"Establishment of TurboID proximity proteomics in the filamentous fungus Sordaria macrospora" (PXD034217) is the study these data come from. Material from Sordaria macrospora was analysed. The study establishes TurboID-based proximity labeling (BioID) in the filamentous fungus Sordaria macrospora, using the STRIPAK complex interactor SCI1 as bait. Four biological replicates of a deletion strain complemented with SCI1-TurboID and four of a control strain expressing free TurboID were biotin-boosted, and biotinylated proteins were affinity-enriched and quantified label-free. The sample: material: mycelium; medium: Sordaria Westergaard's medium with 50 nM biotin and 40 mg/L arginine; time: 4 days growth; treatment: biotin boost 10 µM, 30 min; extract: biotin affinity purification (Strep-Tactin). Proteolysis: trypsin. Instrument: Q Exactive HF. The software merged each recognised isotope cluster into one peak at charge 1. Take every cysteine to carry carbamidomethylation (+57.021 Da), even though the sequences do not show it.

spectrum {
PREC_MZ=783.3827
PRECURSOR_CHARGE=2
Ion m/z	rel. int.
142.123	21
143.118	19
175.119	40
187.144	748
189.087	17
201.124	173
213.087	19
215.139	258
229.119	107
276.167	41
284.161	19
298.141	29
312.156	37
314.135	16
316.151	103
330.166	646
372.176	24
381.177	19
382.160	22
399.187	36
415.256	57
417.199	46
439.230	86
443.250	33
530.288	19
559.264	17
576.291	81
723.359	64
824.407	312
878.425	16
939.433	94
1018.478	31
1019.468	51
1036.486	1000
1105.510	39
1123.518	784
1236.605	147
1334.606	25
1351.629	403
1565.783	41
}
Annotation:
175.119  y1
276.167  y2
439.230  y3
576.291  y4
723.359  y5
824.407  y6
939.433  y7
1036.486  y8
1123.518  y9
1236.605  y10
1351.629  y11
215.139  b2
330.166  b3
443.250  b4
530.288  b5
559.264  y4-NH3
1018.478  y8-H2O
1019.468  y8-NH3
1105.510  y9-H2O
1334.606  y11-NH3
312.156  b3-H2O
187.144  a2
415.256  a4
201.124  int IS
213.087  int PD
229.119  int ID
298.141  int DIS-H2O
314.135  int PDT
316.151  int DIS
Peptide: TIDISPDTFHYTR (99%)
Formula: C70H104N18O23
Theoretical neutral mass: 1564.7522 Da
Intensity explained: 95%
Bonds covered: 11 of 12
Source protein: Aldehyde dehydrogenase (SMACR_08869, A0A8S8ZEQ2)
Position in protein: 141-153
Taxon: Sordaria macrospora
Order not shown by the fragments: T1-I2